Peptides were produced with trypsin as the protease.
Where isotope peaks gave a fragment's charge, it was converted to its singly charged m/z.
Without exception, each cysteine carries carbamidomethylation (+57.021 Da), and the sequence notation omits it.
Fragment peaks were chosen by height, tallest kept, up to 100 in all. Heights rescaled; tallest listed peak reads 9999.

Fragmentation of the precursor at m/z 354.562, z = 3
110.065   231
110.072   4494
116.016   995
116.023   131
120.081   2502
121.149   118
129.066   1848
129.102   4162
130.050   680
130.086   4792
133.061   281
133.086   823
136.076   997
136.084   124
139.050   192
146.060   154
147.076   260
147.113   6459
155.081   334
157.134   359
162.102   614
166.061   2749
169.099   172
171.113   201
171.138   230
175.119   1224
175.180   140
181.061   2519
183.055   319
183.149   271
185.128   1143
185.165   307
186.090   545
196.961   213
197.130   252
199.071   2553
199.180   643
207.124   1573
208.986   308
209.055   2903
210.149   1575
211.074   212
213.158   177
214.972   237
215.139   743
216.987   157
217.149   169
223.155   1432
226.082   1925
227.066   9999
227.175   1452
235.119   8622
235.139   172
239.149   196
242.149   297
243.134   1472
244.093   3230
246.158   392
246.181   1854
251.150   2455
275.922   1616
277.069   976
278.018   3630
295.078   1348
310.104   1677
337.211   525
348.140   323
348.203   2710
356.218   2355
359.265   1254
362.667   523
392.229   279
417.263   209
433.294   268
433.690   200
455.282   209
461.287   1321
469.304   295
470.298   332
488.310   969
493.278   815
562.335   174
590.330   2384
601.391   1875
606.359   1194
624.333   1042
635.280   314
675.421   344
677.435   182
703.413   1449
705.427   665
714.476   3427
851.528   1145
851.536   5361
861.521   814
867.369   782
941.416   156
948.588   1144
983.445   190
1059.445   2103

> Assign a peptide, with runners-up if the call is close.
LPHLLELVK
How sure: almost certain
Close rivals: none found

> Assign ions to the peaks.
147.113 [y1]; 851.536 [y7]; 130.086 [y1-17]; 110.072 [Imm-H]; 129.102 [y1-18]; 714.476 [y6]; 348.203 [b3]; 590.330 [int. PHLLE]; 356.218 [int. LLE]; 601.391 [y5]; 246.181 [y2]; 703.413 [b6]; 461.287 [b4]; 359.265 [y3]; 948.588 [y8]; 488.310 [y4]; 493.278 [int. HLLE]; 675.421 [a6]; 470.298 [y4-18]; 469.304 [int. LLEL]; 183.149 [a2]; 433.294 [a4]; 417.263 [y7-18(2+)]

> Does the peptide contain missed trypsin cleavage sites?
None were missed.

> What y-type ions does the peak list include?
y1, y2, y3, y4, y5, y6, y7 and y8.